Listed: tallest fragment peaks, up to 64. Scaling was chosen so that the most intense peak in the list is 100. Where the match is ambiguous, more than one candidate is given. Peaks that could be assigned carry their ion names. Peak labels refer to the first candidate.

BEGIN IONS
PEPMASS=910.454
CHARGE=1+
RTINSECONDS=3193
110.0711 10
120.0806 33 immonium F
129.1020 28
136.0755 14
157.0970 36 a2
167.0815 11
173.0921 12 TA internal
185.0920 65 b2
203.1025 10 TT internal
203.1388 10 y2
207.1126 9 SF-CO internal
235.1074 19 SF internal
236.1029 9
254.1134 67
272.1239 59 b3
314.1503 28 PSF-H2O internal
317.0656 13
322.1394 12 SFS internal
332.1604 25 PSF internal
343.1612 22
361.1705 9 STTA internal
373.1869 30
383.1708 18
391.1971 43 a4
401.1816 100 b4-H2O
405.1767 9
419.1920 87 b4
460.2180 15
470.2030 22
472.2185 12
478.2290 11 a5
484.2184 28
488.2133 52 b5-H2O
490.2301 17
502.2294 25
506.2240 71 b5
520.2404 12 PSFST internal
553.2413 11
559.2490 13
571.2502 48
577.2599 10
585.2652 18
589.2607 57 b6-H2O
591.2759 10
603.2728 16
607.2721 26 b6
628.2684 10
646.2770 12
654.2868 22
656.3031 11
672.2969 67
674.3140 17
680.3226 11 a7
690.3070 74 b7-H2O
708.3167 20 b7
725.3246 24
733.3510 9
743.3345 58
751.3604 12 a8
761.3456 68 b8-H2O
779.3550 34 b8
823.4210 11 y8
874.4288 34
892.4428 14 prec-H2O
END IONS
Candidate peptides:
1) SPSFSTTAL 99%
PTMs: none | Formula: C40H63N9O15 | Share of listed intensity explained: 58% | Bond coverage: 8 of 8 | Protein: Cadherin-related family member 1 (CDHR1, Q96JP9) | Location: 663-671 | Neutral mass: 909.447 Da

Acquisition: Derived from Homo sapiens. Sample details: strain: LP-1; material: cell line MHC class I immunopeptides; extract: 35% acetonitrile C18 elution. The peptides were analyzed without enzymatic digestion. Spectra were acquired by HCD fragmentation; the instrument was Q Exactive.